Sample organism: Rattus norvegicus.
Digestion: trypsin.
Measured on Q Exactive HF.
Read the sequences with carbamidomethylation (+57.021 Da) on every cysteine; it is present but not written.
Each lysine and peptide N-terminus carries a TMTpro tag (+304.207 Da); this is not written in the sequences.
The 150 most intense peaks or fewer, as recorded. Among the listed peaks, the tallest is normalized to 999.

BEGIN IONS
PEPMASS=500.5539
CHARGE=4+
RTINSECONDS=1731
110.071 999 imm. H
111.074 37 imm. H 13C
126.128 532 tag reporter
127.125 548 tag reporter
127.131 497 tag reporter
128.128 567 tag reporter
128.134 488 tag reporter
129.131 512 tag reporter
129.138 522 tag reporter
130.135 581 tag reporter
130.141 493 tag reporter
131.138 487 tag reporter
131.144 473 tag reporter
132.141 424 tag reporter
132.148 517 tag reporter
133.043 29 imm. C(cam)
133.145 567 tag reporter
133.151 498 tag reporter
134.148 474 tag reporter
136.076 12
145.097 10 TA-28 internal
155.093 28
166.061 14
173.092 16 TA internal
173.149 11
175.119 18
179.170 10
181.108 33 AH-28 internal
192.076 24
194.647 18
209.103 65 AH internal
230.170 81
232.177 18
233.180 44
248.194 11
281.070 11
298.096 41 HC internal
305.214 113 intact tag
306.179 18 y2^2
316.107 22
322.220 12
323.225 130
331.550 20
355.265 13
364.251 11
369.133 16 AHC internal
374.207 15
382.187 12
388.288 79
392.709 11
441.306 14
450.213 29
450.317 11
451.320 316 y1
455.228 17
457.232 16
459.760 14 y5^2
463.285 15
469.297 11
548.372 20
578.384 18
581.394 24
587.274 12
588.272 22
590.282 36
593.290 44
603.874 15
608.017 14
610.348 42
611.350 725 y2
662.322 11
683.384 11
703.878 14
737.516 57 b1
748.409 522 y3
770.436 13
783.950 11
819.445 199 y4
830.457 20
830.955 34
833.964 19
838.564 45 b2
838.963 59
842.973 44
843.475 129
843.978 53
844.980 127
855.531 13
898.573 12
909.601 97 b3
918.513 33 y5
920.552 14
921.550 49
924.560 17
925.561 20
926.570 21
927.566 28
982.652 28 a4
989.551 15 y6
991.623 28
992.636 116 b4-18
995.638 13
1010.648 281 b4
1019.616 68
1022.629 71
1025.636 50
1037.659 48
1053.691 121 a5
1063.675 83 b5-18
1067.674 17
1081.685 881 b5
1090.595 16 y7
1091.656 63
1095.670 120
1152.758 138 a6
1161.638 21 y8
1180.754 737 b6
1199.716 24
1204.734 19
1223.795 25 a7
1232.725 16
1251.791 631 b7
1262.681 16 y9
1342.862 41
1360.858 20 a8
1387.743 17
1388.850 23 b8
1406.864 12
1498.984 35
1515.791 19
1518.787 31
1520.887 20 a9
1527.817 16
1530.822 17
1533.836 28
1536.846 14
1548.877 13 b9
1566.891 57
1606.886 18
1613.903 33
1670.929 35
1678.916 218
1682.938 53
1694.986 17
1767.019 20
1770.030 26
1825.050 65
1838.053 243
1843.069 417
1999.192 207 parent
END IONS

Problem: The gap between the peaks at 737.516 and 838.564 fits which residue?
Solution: The gap comes to 101.048. The residue that fits is threonine (T), residue mass 101.048.

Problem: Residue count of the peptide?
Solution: It has 10 residues.

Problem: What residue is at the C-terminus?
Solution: Lysine (K)

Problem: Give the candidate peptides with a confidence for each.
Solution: KTATAVAHCK
Confidence in the match: almost certain

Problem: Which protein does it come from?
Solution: Small ribosomal subunit protein uS9 (Rps16, P62250), residues 17 to 26; it is shared, with other genes numbering 4.

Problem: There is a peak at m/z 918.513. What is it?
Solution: Identity of m/z 918.513: y5 - the last 5 residues (VAHCK), charge 1+.

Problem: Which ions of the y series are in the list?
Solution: y1, y2, y3, y4, y5, y6, y7, y8 and y9.

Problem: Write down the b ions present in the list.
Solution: b1, b2, b3, b4, b5, b6, b7, b8 and b9.